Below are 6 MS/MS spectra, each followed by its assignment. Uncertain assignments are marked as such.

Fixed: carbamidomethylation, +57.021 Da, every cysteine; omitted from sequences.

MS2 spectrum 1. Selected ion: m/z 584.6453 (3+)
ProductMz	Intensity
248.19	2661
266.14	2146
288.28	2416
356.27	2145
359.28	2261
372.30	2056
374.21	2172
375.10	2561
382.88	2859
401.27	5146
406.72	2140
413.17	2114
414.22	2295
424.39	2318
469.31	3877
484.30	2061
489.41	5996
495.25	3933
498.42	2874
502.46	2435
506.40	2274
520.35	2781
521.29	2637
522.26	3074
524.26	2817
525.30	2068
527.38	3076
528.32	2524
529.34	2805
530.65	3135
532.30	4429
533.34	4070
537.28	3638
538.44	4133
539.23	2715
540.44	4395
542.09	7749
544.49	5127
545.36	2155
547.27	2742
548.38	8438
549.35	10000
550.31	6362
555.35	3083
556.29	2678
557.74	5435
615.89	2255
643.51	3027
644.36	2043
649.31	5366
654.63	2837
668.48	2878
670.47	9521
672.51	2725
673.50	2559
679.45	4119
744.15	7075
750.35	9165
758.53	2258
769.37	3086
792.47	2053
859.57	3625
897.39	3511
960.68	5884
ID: GAHFHEITTDNKLLR
Estimated confidence: 0.99
Precursor error: +1.5 ppm
Assignments: [(248.19, "b3-H2O"), (266.14, "b3"), (288.28, "y2"), (401.27, "y3"), (413.17, "b4"), (529.34, "y4"), (537.28, "y9++"), (555.35, "b10++"), (643.51, "y5"), (670.47, "y11++"), (679.45, "b6"), (744.15, "y12++"), (758.53, "y6"), (792.47, "b7"), (859.57, "y7"), (960.68, "y8")]

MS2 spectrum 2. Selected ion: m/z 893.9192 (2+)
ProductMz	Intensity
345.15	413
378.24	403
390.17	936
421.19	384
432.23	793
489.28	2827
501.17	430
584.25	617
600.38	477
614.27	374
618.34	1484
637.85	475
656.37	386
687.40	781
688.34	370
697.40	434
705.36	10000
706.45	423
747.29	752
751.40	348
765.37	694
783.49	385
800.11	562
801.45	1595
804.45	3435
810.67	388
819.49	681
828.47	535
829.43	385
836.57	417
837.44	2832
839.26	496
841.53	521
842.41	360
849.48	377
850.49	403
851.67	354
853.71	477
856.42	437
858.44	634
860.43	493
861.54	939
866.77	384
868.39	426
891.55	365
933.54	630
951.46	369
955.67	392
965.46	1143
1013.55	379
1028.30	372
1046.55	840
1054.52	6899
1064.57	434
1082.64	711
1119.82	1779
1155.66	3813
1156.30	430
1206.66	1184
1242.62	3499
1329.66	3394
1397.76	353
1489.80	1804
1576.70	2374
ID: LPSCSSTYSVSEVQSR
Estimated confidence: 0.99
Precursor error: +2.0 ppm
Assignments: [(390.17, "y3"), (489.28, "y4"), (600.38, "y5-H2O"), (614.27, "b6-H2O"), (618.34, "y5"), (687.40, "y6-H2O"), (705.36, "y6"), (706.45, "y6 isotope"), (804.45, "y7"), (837.44, "y15++"), (868.39, "a8"), (891.55, "y8"), (965.46, "b9-H2O"), (1054.52, "y9"), (1064.57, "b10-H2O"), (1082.64, "b10"), (1155.66, "y10"), (1242.62, "y11"), (1329.66, "y12"), (1397.76, "b13"), (1489.80, "y13"), (1576.70, "y14")]

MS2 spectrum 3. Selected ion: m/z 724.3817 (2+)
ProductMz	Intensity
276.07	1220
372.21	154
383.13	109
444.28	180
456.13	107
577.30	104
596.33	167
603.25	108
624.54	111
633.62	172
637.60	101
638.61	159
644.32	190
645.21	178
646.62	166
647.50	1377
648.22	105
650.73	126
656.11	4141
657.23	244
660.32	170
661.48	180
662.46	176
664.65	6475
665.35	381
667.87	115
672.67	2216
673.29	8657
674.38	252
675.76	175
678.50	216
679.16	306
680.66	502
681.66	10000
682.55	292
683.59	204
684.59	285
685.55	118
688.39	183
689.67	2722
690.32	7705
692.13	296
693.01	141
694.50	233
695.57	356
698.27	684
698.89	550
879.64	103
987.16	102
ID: no confident match

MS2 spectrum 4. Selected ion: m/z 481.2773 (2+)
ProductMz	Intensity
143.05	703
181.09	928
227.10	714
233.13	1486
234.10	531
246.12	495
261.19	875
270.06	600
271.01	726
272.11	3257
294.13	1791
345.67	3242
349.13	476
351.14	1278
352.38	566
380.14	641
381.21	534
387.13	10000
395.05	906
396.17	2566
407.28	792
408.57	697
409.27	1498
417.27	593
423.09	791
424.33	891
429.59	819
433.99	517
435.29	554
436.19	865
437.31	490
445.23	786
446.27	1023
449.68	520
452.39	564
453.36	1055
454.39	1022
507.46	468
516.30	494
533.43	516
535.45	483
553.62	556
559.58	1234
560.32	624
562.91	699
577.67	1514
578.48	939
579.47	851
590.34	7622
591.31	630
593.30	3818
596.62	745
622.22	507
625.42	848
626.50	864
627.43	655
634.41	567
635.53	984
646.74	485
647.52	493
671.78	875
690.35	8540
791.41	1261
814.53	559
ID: GLTPLAYAR
Estimated confidence: 0.90
Precursor error: +0.8 ppm
Assignments: [(143.05, "a2"), (246.12, "y2"), (272.11, "b3"), (345.67, "y6++"), (351.14, "b4-H2O"), (396.17, "y7++"), (409.27, "y3"), (593.30, "y5"), (690.35, "y6"), (791.41, "y7")]

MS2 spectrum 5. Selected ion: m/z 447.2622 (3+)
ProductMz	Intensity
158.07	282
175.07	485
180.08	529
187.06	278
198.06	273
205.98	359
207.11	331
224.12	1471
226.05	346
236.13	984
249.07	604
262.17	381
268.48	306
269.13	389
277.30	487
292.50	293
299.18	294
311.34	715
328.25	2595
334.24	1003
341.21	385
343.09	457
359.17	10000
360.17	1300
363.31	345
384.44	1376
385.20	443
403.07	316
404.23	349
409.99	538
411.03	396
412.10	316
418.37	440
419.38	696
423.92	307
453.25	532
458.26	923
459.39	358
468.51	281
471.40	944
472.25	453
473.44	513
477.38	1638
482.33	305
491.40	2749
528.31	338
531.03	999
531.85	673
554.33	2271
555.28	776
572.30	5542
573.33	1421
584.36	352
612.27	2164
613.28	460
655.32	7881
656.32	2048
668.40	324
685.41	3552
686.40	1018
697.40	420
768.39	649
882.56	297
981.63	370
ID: not identified

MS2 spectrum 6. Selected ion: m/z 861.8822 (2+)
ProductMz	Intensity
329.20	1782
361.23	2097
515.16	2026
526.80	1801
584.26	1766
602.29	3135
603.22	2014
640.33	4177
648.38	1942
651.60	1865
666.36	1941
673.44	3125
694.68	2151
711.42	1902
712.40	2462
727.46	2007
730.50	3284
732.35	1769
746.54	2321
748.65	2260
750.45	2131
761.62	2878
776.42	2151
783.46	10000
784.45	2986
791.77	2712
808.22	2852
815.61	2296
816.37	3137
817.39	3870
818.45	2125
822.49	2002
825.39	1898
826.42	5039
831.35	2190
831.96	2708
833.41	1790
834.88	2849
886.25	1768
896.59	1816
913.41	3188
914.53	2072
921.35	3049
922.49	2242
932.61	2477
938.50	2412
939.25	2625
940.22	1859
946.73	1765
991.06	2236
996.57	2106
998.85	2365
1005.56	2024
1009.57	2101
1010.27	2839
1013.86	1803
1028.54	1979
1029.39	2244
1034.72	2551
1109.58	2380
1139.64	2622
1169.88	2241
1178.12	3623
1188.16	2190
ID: unknown

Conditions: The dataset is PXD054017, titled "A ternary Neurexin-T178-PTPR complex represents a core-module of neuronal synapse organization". Species in the dataset: Mus musculus and Rattus norvegicus. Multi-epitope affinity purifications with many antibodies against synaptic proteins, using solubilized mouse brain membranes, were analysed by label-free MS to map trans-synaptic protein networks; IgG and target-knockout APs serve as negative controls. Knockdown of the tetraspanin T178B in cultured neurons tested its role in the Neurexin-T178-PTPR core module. Brain or neuron membrane fractions solubilized in CL-91, affinity-purified, run briefly on SDS-PAGE, lanes cut in two sections, in-gel trypsin digest; nanoLC C18, acetic acid/acetonitrile gradient, Orbitrap Elite (CID top10) or Q Exactive HF-X (HCD top25), positive mode. Experimental condition: material: brain membrane fraction; treatment: affinity purification with anti-NRX1-3; method: Orbitrap Elite, CID top10. For digestion, trypsin was used. Fragment masses are of low resolution, good to about 0.5 m/z.